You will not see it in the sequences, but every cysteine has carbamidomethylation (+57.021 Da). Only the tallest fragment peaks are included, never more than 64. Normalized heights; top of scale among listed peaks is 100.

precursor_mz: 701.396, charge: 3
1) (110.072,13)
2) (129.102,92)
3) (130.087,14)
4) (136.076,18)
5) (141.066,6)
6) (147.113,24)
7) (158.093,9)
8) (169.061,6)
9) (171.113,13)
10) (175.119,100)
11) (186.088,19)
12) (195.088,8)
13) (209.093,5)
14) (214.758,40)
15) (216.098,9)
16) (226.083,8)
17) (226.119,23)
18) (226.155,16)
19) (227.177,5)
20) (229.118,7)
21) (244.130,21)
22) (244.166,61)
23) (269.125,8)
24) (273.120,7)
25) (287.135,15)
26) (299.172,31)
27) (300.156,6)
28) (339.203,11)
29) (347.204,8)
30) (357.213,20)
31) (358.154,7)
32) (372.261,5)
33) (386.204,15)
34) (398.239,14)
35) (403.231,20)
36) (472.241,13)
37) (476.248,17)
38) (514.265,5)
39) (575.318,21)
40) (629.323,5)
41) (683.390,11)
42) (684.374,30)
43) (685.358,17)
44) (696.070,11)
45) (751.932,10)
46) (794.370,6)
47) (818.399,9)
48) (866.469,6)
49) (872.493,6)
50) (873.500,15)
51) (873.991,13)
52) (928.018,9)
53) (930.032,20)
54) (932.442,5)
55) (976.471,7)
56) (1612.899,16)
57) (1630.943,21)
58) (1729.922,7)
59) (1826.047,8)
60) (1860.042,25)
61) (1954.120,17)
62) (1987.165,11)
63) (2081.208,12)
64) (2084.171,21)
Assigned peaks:
* 129.102 = y1-H2O
* 130.087 = y1-NH3
* 136.076 = imm(Y)
* 147.113 = y1
* 226.119 = b2-H2O
* 226.155 = y2-H2O
* 244.130 = b2
* 244.166 = y2
* 339.203 = b3-H2O
* 357.213 = b3
* 372.261 = y3
* 472.241 = b4
* 751.932 = y13²⁺
* 873.500 = y15²⁺
* 930.032 = b16²⁺
* 1630.943 = y14
* 1987.165 = y17
Top hit: DKLN(deam)KYGRPLLGCTIKPK
Confidence in the match: 90%
Elemental formula: C94H160N26O26S
Theoretical neutral mass: 2101.1718 Da
Explained intensity: 37%
Bonds covered: 8 of 17

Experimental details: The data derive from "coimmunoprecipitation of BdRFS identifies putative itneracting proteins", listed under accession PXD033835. Taxonomy: Brachypodium distachyon. Enzyme: trypsin. These spectra were measured on Q Exactive HF. Peaks come from MaxQuant's processed lists, in which most multiply charged fragments are given as 1+.